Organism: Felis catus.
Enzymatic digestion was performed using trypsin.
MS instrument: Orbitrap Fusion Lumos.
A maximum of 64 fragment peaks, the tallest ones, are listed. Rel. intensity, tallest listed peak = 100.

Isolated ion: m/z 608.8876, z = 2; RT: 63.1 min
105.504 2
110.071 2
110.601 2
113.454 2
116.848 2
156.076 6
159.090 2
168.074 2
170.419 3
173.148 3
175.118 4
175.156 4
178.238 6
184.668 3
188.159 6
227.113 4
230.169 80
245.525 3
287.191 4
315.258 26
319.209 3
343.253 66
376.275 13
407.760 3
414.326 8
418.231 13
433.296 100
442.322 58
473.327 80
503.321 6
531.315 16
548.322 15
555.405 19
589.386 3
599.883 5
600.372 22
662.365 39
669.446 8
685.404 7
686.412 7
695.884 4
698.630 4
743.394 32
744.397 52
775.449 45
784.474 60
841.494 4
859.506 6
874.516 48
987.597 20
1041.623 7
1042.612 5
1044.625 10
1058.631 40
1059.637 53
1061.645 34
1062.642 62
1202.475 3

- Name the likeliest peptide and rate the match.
  (tmt)-LVINDGK(tmt) (confident, 98%)

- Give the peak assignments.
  [(230.169, "tag ion"), (315.258, "a1+"), (343.253, "b1+"), (376.275, "y1+"), (414.326, "a2+"), (433.296, "y2+"), (442.322, "b2+"), (548.322, "y3+"), (555.405, "b3+"), (599.883, "prec-H2O++"), (600.372, "prec-NH3++"), (662.365, "y4+"), (669.446, "b4+"), (775.449, "y5+"), (784.474, "b5+"), (841.494, "b6+"), (874.516, "y6+")]

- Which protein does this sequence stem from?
  HIT domain-containing protein (SPAG8, A0ABI7X428), residues 145 to 151; it is shared, with other genes numbering 1.

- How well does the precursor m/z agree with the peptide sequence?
  The error is +1.1 ppm relative to the theoretical m/z of 608.8869.

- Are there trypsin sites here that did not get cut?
  Zero.